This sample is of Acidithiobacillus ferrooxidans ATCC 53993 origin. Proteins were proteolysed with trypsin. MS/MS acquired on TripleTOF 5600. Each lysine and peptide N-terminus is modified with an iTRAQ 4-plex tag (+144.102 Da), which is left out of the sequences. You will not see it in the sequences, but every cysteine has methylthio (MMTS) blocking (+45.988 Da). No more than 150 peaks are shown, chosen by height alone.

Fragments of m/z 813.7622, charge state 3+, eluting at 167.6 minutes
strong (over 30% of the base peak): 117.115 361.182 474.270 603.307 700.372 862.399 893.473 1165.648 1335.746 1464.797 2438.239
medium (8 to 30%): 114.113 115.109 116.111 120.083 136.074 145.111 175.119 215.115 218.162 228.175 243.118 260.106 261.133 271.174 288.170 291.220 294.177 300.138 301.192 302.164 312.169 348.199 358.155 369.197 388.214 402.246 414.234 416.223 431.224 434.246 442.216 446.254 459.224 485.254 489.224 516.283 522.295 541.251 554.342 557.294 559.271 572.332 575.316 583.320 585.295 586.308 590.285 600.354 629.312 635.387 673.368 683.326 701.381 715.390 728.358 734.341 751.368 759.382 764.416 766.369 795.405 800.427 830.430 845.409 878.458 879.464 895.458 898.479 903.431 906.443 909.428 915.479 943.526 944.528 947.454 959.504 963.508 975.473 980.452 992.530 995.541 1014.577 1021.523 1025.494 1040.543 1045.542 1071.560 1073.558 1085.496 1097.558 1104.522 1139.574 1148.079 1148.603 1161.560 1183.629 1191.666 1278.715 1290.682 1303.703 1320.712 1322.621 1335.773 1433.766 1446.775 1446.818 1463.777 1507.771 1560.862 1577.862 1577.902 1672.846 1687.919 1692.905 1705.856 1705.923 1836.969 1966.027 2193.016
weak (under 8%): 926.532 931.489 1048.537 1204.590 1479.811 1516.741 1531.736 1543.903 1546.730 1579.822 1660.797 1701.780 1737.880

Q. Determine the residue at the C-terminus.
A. Arginine, symbol R.

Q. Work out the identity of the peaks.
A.
175.119 → y1 +R
522.295 → y4 +AYL
635.387 → y5 +L
764.416 → y6 +E
893.473 → y7 +E
1165.648 → y8 +K
1335.773 → y10 +GL
1464.797 → y11 +E
1577.902 → y12 +I
1705.923 → y13 +Q
1836.969 → y14 +M
1966.027 → y15 +E
1097.558 → y17(2+) +DL
361.182 → b2 +TD
474.270 → b3 +L
603.307 → b4 +E
734.341 → b5 +M
862.399 → b6 +Q
975.473 → b7 +I
1104.522 → b8 +E
1161.560 → b9 +G
959.504 → b14(2+)
271.174 → y2-NH3
434.246 → y3-NH3
1446.818 → y11-H2O
1560.862 → y12-NH3
1687.919 → y13-H2O
585.295 → b4-H2O
218.162 → a1
575.316 → a4
136.074 → immonium Y
114.113 → reporter ion
115.109 → reporter ion
116.111 → reporter ion
117.115 → reporter ion

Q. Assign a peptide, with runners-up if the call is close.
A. TDLEMQIEGLKEELAYLR
Certainty: confident, 99%

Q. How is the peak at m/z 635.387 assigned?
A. The identity of the m/z 635.387 peak is y5: the last 5 residues (LAYLR), charge 1+.

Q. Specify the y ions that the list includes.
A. y1, y4, y5, y6, y7, y8, y10, y11, y12, y13, y14, y15 and y17.